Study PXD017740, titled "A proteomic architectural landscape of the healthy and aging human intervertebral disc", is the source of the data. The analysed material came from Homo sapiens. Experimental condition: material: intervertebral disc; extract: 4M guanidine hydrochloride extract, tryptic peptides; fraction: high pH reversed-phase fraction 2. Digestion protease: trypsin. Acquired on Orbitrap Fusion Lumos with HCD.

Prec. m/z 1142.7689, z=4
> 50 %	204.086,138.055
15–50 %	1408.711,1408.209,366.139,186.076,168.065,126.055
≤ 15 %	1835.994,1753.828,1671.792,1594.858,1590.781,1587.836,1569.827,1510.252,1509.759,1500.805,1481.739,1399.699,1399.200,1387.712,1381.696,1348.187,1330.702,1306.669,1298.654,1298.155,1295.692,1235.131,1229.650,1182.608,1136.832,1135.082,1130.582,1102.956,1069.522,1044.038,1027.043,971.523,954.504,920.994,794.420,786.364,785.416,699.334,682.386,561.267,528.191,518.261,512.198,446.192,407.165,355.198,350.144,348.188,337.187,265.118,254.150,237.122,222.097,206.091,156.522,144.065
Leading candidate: AFENVTDLQWLILDHNLLENSK with an N-glycan of about 1956 Da, composition not settled (prob. 0.90)
Neutral mass: 4567.046 Da
Matched peaks: ox HexNAc fragment at 138.055, ox HexNAc fragment at 144.065, ox HexNAc-2H2O at 168.065, ox HexNAc-H2O at 186.076, ox HexNAc at 204.086, y3 at 348.188, ox HexHexNAc at 366.139, ox HexHexNAcFuc at 512.198, ox Hex2HexNAc at 528.191, b5 at 561.267, y8 at 954.504, y9 at 1069.522, y10 at 1182.608, y11 at 1295.692, Y0++ at 1306.669, Y1++ at 1408.209, Y1++ isotope at 1408.711, Y2++ at 1509.759, Y2++ isotope at 1510.252, Y3++ at 1590.781, y13 at 1594.858, Y4++ at 1671.792, y15 at 1835.994